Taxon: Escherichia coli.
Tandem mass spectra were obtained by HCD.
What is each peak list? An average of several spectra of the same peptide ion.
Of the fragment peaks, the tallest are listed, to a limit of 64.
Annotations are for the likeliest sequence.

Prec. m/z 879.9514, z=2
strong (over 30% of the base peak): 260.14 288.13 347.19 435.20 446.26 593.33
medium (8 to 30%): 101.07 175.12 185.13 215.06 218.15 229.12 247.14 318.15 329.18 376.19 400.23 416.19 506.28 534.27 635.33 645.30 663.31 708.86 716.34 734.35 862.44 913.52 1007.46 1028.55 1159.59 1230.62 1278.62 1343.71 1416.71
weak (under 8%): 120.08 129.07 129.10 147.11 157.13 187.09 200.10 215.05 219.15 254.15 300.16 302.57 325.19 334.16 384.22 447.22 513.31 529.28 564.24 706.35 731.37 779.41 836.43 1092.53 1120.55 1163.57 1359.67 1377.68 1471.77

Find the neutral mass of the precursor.
Result 1757.888 Da; calc: (m/z − 1.00728) × 2.

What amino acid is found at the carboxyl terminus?
It is arginine (R).

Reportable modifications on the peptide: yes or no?
The answer is no.

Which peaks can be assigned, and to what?
m/z 175.12: y1 +R
m/z 400.23: y3 +PQ
m/z 513.31: y4 +L
m/z 913.52: y8
m/z 1028.55: y9 +D
m/z 1159.59: y10 +M
m/z 1230.62: y11 +A
m/z 1343.71: y12 +I
m/z 1471.77: y13 +Q
m/z 288.13: b2 +TW
m/z 416.19: b3 +Q
m/z 529.28: b4 +I
m/z 1359.67: b12
m/z 260.14: a2
m/z 101.07: immonium Q

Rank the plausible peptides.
{"TWQIAMDGSQKLPQR": 0.99}

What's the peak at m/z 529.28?
m/z 529.28 = b4; the first 4 residues (TWQI), charge 1+.

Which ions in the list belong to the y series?
y1, y3, y4, y8, y9, y10, y11, y12 and y13.

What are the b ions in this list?
b2, b3, b4 and b12.